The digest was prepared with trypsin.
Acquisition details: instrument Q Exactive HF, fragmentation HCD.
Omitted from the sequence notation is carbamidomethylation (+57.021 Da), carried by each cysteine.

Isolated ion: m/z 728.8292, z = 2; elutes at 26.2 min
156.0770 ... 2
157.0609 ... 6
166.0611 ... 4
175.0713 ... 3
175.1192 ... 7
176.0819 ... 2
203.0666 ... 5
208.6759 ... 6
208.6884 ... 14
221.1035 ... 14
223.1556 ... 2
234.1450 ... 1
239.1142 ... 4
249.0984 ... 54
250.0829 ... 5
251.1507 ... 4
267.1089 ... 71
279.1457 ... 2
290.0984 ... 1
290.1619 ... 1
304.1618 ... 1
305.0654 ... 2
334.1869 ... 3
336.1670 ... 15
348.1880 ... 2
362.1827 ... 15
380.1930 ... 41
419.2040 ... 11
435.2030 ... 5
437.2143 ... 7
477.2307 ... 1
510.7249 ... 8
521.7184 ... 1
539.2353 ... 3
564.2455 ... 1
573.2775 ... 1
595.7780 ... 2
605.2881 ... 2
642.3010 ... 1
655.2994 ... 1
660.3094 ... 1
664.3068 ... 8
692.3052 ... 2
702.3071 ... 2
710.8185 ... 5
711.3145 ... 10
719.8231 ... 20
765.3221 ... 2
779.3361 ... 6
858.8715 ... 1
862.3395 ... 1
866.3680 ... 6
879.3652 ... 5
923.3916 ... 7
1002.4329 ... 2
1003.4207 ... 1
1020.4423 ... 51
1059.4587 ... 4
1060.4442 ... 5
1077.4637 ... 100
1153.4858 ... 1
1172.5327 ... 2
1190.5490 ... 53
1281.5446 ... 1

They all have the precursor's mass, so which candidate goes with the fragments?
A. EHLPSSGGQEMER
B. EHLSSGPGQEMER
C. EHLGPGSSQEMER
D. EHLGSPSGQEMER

Result: C, EHLGPGSSQEMER. Matching b and y ions: 13 for A, 13 for B, 19 for C and 16 for D.

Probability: 0.99
Labelled peaks: 175.1192 [y1 +R], 304.1618 [y2 +E], 435.2030 [y3 +M], 564.2455 [y4 +E], 692.3052 [y5 +Q], 779.3361 [y6 +S], 866.3680 [y7 +S], 923.3916 [y8 +G], 1020.4423 [y9 +P], 510.7249 [y9++], 1077.4637 [y10 +G], 539.2353 [y10++], 1190.5490 [y11 +L], 595.7780 [y11++], 664.3068 [y12++ +H], 267.1089 [b2 +EH], 380.1930 [b3 +L], 437.2143 [b4 +G], 1153.4858 [b11], 1002.4329 [y9-H2O], 1003.4207 [y9-NH3], 1059.4587 [y10-H2O], 1060.4442 [y10-NH3], 1172.5327 [y11-H2O], 655.2994 [y12-H2O++], 249.0984 [b2-H2O], 362.1827 [b3-H2O], 419.2040 [b4-H2O], 573.2775 [b6-H2O], 660.3094 [b7-H2O], 239.1142 [a2], 719.8231 [p-H2O++], 157.0609 [internal-SS-H2O], 175.0713 [internal-SS], 223.1556 [internal-HL-CO], 251.1507 [internal-HL]